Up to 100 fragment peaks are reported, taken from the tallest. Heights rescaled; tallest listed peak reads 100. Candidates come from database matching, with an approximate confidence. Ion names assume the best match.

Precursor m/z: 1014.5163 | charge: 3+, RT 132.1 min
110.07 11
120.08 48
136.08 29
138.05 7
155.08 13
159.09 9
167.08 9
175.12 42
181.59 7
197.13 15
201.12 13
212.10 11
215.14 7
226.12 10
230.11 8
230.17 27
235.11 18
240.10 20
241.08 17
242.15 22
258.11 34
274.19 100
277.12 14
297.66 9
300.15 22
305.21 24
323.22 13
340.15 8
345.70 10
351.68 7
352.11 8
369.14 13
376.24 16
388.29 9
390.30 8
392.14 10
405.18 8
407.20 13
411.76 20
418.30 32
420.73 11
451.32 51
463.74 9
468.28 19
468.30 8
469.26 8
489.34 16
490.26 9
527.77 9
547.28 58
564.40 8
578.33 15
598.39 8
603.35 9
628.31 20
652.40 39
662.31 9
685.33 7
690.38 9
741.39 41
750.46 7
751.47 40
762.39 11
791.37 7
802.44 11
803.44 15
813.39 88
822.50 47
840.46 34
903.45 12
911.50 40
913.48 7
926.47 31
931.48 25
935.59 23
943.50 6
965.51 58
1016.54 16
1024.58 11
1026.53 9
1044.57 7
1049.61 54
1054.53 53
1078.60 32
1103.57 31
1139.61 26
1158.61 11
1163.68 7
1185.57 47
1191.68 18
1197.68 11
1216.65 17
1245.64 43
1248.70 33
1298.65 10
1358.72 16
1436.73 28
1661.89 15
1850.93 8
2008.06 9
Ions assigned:
- y1, 175.12
- y2, 274.19
- y4, 490.26
- y5, 603.35
- y7, 802.44
- y8, 931.48
- y9, 1044.57
- y10, 1158.61
- y11, 1245.64
- y12, 1358.72
- b1, 468.28
- b2, 628.31
- b3, 685.33
- b4, 813.39
- b5, 926.47
- b6, 1054.53
- b7, 1185.57
- b8, 1298.65
- y8-H2O, 913.48
- a6, 1026.53
- imm(Y), 136.08
- tag ion, 305.21
Likeliest peptide: [+304.2071]-YC[+57.0215]GQLQMIQEQISNLEAQITDVR
Match confidence: 99%
Mods: a TMTpro tag on the N-terminus and carbamidomethylation on C2
Chemical formula: C123[13C]7H214N34[15N]2O43S2
Mass error: -0.4 ppm
Share of listed intensity explained: 30%
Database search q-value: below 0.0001
Protein's organism: Homo sapiens
Residues the ladder does not order: Q9-Q11, A17-Q18, T20-D21

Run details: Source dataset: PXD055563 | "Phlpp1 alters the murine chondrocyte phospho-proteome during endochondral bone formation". organism=Mus musculus. Recorded for this sample: material: chondrocytes; extract: total protein (unenriched); fraction: 06. Proteolysis: trypsin. Which instrument? Orbitrap Fusion Lumos.